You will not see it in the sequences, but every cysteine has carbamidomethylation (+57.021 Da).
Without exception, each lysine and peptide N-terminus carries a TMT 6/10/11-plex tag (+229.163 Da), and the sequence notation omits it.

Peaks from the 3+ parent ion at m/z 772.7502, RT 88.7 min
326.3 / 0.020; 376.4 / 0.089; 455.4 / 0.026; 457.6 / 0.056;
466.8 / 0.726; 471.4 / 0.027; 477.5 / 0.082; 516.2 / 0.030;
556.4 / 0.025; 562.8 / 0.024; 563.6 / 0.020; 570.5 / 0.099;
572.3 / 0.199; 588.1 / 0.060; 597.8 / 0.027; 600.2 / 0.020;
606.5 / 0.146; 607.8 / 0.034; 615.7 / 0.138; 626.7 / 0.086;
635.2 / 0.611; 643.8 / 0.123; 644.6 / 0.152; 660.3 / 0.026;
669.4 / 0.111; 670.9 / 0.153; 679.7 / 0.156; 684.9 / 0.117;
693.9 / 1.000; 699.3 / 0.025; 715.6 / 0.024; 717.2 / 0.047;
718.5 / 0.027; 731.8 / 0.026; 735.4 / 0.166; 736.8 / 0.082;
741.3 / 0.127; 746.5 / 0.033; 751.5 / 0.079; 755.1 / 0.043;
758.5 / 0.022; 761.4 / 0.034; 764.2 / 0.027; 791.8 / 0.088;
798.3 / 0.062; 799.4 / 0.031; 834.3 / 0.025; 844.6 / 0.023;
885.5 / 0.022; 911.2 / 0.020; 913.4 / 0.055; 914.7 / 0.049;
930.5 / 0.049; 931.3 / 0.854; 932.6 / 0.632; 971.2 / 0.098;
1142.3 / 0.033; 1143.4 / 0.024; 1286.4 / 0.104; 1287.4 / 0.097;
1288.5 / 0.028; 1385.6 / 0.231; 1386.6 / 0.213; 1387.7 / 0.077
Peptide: GALVVEDNDSGVPVEETK
Confidence: 99%
Calculated monoisotopic mass: 2315.2262 Da | Explained intensity: 46% | Protein match: Pseudouridylate synthase 7 homolog (PUS7, Q96PZ0) | Taxon: Homo sapiens
Marked peaks: y1 (376.4); y2 (477.5); y4 (735.4); y5 (834.3); y6 (931.3); b3 (471.4); b4 (570.5); b5 (669.4); b6 (798.3); b9++ (572.3); b10++ (615.7); b11 (1286.4); b11++ (643.8); b12 (1385.6); b14++ (791.8); b9-H2O++ (562.8); b11-H2O++ (635.2); a7 (885.5); y3 or b10-H2O++ (606.5); b17++ or y16-H2O++ (971.2); b6 isotope (799.4); b11 isotope (1287.4); b12 isotope (1386.6)

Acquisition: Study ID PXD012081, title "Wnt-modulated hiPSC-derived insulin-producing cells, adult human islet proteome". organism=Homo sapiens. Recorded for this sample: run type: fraction series; material: hiPSC-derived pancreatic endocrine cells and adult pancreatic islets (mixed in TMT pool); extract: basic pH reversed-phase peptide fraction. Proteolysis was carried out with trypsin. Acquired on Orbitrap Fusion with CID. Fragment m/z values are accurate only to about 0.5.